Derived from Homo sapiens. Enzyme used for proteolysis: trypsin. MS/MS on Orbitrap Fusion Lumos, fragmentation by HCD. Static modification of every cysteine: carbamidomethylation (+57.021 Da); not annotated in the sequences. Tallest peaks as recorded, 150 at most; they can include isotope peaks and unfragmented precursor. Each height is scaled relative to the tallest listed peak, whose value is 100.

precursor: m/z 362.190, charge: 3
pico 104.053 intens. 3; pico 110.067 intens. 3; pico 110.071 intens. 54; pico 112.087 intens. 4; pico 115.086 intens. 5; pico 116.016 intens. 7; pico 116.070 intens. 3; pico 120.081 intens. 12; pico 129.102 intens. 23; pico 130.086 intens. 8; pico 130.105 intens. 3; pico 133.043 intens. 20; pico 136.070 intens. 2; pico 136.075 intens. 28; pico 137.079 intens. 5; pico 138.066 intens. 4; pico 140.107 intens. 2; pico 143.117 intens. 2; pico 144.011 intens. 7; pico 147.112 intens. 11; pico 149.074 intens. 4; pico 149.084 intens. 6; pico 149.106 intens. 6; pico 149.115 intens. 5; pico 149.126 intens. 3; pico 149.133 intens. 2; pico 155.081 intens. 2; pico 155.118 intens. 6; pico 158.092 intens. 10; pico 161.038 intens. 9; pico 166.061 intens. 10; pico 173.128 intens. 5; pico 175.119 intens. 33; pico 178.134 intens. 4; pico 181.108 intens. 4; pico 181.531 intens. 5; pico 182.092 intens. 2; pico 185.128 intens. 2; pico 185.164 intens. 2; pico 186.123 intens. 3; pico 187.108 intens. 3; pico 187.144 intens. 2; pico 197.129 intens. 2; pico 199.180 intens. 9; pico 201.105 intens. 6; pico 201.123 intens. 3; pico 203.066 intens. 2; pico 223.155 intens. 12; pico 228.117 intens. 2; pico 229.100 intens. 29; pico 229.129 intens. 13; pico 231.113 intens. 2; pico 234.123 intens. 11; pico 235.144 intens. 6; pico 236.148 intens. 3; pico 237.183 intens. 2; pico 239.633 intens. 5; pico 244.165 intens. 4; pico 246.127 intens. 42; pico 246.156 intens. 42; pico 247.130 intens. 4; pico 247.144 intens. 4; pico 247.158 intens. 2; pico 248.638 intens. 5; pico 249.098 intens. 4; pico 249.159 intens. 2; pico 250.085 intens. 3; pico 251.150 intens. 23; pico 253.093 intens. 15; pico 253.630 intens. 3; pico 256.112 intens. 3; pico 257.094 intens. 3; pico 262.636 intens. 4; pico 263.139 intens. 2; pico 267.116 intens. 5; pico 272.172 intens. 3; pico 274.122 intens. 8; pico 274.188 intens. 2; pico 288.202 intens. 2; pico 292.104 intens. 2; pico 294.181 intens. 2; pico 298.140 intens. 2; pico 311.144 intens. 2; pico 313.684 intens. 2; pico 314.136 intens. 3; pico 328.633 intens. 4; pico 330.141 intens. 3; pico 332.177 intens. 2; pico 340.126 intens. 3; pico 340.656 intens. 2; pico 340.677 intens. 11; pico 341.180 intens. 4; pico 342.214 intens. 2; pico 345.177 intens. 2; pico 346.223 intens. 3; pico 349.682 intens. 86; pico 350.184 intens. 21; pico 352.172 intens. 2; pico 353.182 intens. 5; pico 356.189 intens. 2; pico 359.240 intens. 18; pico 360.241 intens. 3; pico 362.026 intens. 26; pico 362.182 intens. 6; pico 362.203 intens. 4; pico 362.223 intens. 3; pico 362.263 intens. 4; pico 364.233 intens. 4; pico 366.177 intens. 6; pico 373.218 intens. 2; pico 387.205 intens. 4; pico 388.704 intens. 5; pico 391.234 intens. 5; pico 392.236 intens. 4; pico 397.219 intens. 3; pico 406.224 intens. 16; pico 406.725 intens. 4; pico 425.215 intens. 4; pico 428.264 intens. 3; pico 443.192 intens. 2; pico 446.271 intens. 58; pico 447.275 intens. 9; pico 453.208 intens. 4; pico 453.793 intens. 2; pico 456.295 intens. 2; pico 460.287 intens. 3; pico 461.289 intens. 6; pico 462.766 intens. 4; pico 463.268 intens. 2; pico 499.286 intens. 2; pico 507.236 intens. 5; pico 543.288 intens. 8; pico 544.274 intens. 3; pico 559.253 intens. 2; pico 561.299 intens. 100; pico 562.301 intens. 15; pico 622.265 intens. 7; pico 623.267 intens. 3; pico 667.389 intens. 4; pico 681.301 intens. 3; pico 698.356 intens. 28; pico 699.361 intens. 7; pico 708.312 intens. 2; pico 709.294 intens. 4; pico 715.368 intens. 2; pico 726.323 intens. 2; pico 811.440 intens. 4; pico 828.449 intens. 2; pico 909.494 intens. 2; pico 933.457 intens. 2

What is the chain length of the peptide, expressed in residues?
Its length is 9 residues.

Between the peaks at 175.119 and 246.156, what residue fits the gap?
The difference is 71.037, which corresponds to alanine (A), residue mass 71.037.

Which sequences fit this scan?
{"CLLHDSIAR": "99%"}

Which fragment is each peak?
Imm-H at 110.071, Imm-R-NH3 at 112.087, a1 at 133.043, y1-NH3 at 158.092, internal SI-CO at 173.128, y1 at 175.119, internal IA at 185.128, internal SI at 201.123, internal DS at 203.066, internal LH-CO at 223.155, y2-NH3 at 229.129, a2 at 246.127, y2 at 246.156, a2 M+1 at 247.130, y2 M+1 at 247.158, internal LH at 251.150, internal HD at 253.093, b4-H2O++ at 253.630, b2-H2O at 256.112, b4++ at 262.636, b4++ M+1 at 263.139, b2 at 274.122, b5-H2O++ at 311.144, internal HDS at 340.126, y6-H2O++ at 340.677, y6-H2O++ M+1 at 341.180, y3-NH3 at 342.214, y6++ at 349.682, y6++ M+1 at 350.184, precursor-H2O+++ at 356.189, y3 at 359.240, y3 M+1 at 360.241, internal LLH at 364.233, internal LHD at 366.177, b3 at 387.205, y7-H2O++ at 397.219, y7++ at 406.224, y7++ M+1 at 406.725, y4-H2O at 428.264, y4 at 446.271, y4 M+1 at 447.275, internal LHDS at 453.208, y8++ at 462.766, y8++ M+1 at 463.268, y5-H2O at 543.288, y5-NH3 at 544.274, y5 at 561.299, y5 M+1 at 562.301, y6 at 698.356, y6 M+1 at 699.361, b6-H2O at 708.312, b6 at 726.323, y7 at 811.440